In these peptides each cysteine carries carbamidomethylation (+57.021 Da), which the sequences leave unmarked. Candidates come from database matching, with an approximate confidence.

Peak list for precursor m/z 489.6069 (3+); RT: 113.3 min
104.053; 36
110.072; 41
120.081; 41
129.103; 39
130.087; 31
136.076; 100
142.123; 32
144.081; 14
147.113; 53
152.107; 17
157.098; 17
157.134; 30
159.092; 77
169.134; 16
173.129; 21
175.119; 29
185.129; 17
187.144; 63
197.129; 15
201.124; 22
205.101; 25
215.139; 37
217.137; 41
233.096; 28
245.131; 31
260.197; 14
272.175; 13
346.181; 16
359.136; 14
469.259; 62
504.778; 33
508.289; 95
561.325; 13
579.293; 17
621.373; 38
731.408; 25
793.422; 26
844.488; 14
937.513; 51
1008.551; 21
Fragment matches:
| m/z | ion |
|---|---|
| 147.11 | y1 +K |
| 260.20 | y2 +L |
| 187.14 | y3++ +I |
| 937.51 | y8 |
| 469.26 | y8++ |
| 1008.55 | y9 +A |
| 504.78 | y9++ |
| 561.33 | y10++ +L |
| 215.14 | b2 +LT |
| 346.18 | b3 +M |
| 129.10 | y1-H2O |
| 130.09 | y1-NH3 |
| 197.13 | b2-H2O |
| 104.05 | imm M |
| 110.07 | imm H |
Top candidate: LTMLAPNHTDILK - confident
Molecular formula: C65H111N17O19S
Calculated mass: 1465.7963 Da
Matched intensity: 40%
Measured neutral mass: 1465.799 Da

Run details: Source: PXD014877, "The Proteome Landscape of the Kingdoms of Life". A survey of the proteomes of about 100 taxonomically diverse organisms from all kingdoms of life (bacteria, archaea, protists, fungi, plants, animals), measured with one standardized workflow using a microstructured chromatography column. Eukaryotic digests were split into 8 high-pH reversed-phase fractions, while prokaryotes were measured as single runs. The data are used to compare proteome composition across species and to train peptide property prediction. Sample conditions: organism: Gallus gallus; fraction: high-pH fraction 7. Digested with trypsin. Setup: Q Exactive, HCD.